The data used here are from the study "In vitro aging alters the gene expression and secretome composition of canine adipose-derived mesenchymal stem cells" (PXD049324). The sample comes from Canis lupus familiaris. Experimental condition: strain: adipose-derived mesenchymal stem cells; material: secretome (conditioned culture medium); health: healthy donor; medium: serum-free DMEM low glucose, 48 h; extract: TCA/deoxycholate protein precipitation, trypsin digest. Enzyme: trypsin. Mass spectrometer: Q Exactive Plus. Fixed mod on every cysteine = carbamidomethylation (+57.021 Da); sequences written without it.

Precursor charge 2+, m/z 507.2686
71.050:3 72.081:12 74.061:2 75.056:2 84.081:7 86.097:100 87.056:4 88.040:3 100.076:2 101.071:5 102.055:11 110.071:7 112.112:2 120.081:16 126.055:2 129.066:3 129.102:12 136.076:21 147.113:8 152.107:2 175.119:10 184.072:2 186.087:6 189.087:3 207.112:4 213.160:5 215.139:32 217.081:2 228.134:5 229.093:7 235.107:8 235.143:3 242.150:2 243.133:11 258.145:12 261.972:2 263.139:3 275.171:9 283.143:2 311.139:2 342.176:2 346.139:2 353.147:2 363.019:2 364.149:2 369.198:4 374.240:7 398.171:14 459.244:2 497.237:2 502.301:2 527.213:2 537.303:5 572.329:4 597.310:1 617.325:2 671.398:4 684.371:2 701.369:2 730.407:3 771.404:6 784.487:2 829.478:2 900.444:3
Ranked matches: {"LESFYVQK": "99%"}
Modifications: none
Precursor error: -0.3 ppm
Share of listed intensity explained: 77%
Backbone bonds with an ion: 7 of 7
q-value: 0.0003
Precursor neutral mass: 1012.523 Da
Residues the ladder does not order: none
Fragment matches:
immonium V 72.081
immonium K-NH3 84.081
immonium L/I 86.097
immonium Q 101.071
immonium E 102.055
immonium F 120.081
y(1)-H2O 129.102
immonium Y 136.076
y(1) 147.113
internal-ES-CO 189.087
internal-SF-CO 207.112
a(2) 215.139
internal-ES 217.081
internal-VQ 228.134
internal-SF 235.107
internal-YV-CO 235.143
b(2) 243.133
y(2)-NH3 258.145
internal-YV 263.139
y(2) 275.171
internal-FY-CO 283.143
internal-FY 311.139
internal-ESF-H2O 346.139
internal-ESF 364.149
y(3) 374.240
internal-SFY 398.171
internal-SFYV 497.237
internal-ESFY 527.213
y(4) 537.303
y(5) 684.371
y(6) 771.404
y(7) 900.444